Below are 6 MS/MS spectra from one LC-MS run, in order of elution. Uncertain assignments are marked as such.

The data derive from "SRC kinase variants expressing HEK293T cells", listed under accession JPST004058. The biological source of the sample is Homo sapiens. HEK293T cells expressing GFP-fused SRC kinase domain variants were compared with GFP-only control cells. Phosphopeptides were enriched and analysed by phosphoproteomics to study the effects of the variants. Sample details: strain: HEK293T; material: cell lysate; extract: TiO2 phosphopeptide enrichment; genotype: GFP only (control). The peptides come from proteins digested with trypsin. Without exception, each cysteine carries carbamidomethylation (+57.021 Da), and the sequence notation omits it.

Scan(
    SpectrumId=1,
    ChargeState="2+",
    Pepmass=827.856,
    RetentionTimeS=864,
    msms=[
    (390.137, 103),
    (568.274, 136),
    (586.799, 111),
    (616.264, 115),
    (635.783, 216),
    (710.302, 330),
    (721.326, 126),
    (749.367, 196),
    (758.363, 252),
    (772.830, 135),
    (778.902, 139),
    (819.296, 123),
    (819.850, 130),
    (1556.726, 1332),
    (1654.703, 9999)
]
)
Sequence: SESPCLRDS[+79.9663]PDRR
Assignment confidence: 55%
Runners-up: something else, 45%
Measured neutral mass: 1653.697 Da
Ions assigned: 1654.703 p; 710.302 y5

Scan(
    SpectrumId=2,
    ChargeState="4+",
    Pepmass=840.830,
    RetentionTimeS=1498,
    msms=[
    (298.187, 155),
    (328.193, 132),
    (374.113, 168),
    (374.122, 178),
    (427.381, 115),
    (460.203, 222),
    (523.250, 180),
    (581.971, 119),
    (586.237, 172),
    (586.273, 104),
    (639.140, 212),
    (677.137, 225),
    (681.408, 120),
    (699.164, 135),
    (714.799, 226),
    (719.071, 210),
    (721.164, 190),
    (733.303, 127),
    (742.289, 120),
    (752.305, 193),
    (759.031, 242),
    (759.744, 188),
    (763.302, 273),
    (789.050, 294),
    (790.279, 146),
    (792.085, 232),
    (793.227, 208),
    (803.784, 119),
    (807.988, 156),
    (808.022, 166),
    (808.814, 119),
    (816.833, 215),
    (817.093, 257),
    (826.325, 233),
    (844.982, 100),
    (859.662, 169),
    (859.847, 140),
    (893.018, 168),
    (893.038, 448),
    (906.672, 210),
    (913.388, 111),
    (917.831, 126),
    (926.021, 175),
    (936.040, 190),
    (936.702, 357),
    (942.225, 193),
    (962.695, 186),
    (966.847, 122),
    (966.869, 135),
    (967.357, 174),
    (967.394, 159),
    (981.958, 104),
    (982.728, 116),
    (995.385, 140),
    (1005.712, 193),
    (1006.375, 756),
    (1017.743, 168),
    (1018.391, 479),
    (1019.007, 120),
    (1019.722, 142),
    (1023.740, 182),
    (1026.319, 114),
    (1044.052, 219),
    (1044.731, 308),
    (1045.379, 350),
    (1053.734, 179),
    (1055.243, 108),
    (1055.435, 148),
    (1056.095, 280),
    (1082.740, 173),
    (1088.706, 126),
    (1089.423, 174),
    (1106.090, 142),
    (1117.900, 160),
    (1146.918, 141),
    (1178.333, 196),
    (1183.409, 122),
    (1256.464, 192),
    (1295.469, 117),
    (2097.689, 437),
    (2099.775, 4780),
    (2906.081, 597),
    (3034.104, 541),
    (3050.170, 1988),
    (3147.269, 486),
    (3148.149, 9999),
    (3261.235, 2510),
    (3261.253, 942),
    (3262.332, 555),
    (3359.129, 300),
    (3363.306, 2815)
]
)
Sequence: VLDEEGS[+79.9663]EREFDEDSDEKEEEEDTYEK
Assignment confidence: 85%
Runners-up: something else, 15%
Formula: C134H199N32O67P
Measured neutral mass: 3359.291 Da
Residues whose order the peaks leave open: S7-E8, R9-F11, D12-D16, E17-K18, E22-K27
Ions assigned: 3148.149 y25; 3261.235 y26; 3050.170 y25-H3PO4; 763.302 y12-H2O++; 759.031 y24++++; 714.799 y11++; 460.203 int(SDEK); 816.833 b14-H3PO4++; 906.672 y21+++; 374.122 int(DEE); 967.357 b16++ isotope; 586.237 y9++; 859.662 b21+++; 807.988 y19+++; 995.385 y16++; 328.193 b3; 966.847 b16++; 913.388 y7; 586.273 b5

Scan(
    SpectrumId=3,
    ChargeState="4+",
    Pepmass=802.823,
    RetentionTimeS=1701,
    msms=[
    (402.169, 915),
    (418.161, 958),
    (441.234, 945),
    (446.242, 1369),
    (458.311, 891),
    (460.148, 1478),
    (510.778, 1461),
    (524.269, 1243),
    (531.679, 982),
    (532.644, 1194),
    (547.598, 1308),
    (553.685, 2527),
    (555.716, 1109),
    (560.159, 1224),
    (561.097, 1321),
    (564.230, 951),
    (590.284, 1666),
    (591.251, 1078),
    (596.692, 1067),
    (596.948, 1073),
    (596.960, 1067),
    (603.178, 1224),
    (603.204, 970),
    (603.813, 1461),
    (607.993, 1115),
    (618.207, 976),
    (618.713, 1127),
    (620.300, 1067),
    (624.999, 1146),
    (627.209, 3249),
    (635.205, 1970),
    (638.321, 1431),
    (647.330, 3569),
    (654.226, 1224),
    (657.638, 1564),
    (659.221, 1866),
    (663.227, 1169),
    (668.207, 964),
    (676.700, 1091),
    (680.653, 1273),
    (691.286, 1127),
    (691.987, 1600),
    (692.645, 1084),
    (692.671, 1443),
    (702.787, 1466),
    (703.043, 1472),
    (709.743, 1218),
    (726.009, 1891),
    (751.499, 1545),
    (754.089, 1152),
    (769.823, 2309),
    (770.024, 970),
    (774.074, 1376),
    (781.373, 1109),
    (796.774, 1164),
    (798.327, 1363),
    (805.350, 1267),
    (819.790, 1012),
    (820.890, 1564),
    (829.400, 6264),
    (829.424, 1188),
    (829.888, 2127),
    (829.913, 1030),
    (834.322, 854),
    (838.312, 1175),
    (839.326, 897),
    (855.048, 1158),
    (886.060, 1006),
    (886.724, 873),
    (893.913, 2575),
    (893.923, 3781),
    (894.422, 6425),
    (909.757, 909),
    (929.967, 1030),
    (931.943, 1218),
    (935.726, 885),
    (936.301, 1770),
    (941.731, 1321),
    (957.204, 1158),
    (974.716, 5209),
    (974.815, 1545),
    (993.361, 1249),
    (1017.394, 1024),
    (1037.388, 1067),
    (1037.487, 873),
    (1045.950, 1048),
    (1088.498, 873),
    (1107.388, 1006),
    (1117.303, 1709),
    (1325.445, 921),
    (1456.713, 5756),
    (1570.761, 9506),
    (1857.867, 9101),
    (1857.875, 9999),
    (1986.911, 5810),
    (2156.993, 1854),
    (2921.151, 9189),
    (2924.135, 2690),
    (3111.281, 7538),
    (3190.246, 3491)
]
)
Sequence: GTEPS[+79.9663]T[+79.9663]DGETSEAESNYSVSEHHDTILR
Assignment confidence: 40%
Runners-up: GT[+79.9663]EPS[+79.9663]TDGETSEAESNYSVSEHHDTILR, 35%; GT[+79.9663]EPST[+79.9663]DGETSEAESNYSVSEHHDTILR, 15%
Measured neutral mass: 3207.263 Da
Ions assigned, assuming the first: 1857.875 y16; 1570.761 y13; 2921.151 y25; 894.422 y15++ isotope; 829.400 y14++; 1986.911 y17; 1456.713 y12; 893.923 y15++; 647.330 y11++; 635.205 b6-H3PO4; 2156.993 y19-H2O; 936.301 b9-H3PO4; 1117.303 b10-H2O; 691.987 y18+++; 820.890 y14-NH3++; 603.813 y10++; 638.321 y11-H2O++; 446.242 y7++; 798.327 p-H2O++++; 561.097 int(PS[+79.9663]T[+79.9663]D); 1017.394 y26+++; 1037.487 y18++

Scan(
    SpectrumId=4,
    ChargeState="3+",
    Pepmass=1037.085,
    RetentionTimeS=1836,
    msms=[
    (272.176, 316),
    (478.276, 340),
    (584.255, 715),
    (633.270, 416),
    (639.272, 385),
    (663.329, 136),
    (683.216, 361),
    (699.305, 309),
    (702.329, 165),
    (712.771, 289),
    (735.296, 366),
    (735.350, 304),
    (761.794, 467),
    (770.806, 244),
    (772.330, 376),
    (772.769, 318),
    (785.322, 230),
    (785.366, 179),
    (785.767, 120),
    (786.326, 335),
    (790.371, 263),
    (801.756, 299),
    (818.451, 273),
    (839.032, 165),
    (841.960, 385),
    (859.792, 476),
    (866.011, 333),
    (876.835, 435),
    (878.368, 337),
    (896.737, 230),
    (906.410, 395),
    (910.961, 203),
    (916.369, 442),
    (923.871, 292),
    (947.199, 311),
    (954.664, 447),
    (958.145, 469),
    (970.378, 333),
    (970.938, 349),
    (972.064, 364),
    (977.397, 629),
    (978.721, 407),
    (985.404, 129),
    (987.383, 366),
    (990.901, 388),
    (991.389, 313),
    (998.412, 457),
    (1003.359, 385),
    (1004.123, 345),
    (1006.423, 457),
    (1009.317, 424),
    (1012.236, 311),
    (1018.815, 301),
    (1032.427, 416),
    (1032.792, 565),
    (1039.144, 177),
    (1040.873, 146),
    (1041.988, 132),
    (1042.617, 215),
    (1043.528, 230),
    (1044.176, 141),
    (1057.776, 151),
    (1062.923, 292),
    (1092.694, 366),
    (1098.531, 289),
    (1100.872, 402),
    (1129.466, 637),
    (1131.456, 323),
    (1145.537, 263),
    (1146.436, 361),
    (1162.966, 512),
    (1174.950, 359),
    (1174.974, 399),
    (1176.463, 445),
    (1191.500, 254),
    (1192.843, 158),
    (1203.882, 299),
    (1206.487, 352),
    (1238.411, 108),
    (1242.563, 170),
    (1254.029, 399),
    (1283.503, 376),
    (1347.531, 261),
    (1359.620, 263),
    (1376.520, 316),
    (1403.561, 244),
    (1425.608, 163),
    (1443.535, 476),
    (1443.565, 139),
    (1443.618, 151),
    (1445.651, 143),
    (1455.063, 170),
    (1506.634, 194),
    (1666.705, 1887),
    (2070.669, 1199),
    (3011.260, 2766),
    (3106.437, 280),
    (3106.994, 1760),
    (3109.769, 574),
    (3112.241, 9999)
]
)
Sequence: SIDTESQGSSHFS[+79.9663]PPDDIGSAESNCNYK
Assignment confidence: 45%
Runners-up: SIDTESQGSS[+79.9663]HFSPPDDIGSAESNCNYK, 25%; SIDTESQGS[+79.9663]SHFSPPDDIGSAESNCNYK, 25%
Measured neutral mass: 3108.233 Da
Ions assigned, assuming the first: 1666.705 y15; 584.255 y4; 1129.466 b11; 1162.966 b22++; 1443.535 b13; 761.794 b14-H2O++; 876.835 b16++; 633.270 b6; 990.901 b18++; 1146.436 y20++; 1174.950 y21++; 1206.487 b23++; 970.378 y26+++; 1062.923 b20++; 770.806 b14++; 785.322 y6; 1242.563 y11; 1455.063 y26++; 985.404 y8

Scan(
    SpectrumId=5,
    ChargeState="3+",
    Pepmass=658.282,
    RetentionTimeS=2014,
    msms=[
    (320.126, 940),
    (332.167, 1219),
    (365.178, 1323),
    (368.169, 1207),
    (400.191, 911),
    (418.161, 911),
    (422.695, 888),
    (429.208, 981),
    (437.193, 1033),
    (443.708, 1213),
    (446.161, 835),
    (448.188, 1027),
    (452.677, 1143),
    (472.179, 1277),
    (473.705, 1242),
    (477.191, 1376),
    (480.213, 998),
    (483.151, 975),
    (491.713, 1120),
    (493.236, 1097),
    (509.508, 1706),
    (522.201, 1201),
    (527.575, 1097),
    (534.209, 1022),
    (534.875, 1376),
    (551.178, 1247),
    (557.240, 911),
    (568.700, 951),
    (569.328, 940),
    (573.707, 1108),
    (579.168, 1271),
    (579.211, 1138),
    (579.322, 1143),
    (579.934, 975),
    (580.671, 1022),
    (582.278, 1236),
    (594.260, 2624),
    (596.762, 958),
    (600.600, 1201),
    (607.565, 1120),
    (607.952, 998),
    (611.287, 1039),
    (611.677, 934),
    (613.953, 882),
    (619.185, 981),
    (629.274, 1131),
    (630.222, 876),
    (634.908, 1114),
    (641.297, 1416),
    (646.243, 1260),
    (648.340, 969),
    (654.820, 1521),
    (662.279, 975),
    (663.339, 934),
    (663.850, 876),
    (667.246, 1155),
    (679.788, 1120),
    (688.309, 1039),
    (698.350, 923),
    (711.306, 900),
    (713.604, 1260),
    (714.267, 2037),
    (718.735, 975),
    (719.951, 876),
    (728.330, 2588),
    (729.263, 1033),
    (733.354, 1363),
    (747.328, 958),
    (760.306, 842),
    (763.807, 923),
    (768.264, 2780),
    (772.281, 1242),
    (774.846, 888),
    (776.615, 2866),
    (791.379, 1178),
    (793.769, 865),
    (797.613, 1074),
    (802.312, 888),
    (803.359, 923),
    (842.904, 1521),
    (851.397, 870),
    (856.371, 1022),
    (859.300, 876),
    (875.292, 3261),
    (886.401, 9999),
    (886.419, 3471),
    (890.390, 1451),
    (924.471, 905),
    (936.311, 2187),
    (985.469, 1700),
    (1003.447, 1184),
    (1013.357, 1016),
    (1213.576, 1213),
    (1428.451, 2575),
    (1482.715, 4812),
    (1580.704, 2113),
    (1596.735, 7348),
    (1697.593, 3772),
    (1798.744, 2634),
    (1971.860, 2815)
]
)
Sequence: SSSMSS[+79.9663]IDLVSASDDVHR
Assignment confidence: 95%
Runners-up: none close
Formula: C75H126N23O35PS
Measured neutral mass: 1971.824 Da
Residues whose order the peaks leave open: S6-I7, D14-H17
Ions assigned: 886.401 y8; 1482.715 y14-H3PO4; 875.292 b8; 1798.744 b17; 728.330 y6; 1580.704 y14; 985.469 y9; 654.820 y12-H2O++; 890.390 b9-H3PO4; 641.297 y5; 443.708 y8++; 1213.576 y11; 629.274 y17+++; 493.236 y9++; 856.371 y15++; 483.151 int(SS[+79.9663]ID); 662.279 b7-H3PO4; 747.328 y13++; 698.350 y13-H3PO4++; 400.191 y7++; 711.306 y6-NH3

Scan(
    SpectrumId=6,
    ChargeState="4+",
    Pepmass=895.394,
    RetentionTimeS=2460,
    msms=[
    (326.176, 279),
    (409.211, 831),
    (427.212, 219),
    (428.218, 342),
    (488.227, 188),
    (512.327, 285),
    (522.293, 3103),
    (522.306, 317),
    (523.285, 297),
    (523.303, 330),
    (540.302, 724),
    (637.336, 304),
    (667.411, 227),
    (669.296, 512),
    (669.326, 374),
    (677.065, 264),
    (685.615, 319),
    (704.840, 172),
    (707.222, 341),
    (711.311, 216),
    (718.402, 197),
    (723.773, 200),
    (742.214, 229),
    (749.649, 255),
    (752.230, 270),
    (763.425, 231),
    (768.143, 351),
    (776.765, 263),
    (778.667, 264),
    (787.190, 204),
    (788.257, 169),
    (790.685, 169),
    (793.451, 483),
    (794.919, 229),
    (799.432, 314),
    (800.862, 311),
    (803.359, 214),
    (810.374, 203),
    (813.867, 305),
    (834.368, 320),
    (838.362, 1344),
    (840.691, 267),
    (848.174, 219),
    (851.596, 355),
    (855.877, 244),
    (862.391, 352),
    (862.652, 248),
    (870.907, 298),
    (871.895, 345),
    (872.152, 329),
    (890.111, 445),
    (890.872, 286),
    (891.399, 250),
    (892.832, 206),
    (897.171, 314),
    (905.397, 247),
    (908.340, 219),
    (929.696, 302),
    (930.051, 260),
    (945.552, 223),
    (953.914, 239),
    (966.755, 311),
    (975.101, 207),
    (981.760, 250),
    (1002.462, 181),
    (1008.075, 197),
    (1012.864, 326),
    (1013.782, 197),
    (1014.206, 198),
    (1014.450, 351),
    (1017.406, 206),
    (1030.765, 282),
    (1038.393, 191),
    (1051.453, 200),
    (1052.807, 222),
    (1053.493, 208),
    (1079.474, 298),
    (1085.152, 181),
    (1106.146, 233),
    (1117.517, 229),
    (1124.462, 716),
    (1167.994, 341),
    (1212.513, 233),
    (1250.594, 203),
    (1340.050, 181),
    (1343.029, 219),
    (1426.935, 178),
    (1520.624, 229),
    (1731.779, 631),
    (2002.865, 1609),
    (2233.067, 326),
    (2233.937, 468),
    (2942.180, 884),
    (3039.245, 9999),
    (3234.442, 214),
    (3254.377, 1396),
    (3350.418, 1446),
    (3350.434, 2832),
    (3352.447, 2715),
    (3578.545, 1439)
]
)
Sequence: DLPTIPGVTS[+79.9663]PSSDEPPMEASQSHLRNS[+79.9663]PEDK
Assignment confidence: 55%
Runners-up: DLPTIPGVTSPS[+79.9663]SDEPPMEASQSHLRNS[+79.9663]PEDK, 10%; DLPTIPGVTSPSS[+79.9663]DEPPMEASQSHLRNS[+79.9663]PEDK, 10%; DLPTIPGVTS[+79.9663]PSSDEPPMEASQS[+79.9663]HLRNSPEDK, 5%; something else, 20%
Measured neutral mass: 3577.547 Da
Ions assigned, assuming the first: 3039.245 y27; 522.293 b5-H2O; 3350.434 y30; 2002.865 y17; 3578.545 p; 838.362 y30++++; 2942.180 y26; 409.211 b4-H2O; 540.302 b5; 793.451 b8; 870.907 p-H3PO4++++; 890.872 p-H2O++++; 326.176 b3; 778.667 y20+++; 749.649 y19+++; 427.212 b4; 908.340 y7-NH3; 1343.029 y23++; 711.311 y18+++; 1051.453 y28+++; 488.227 y4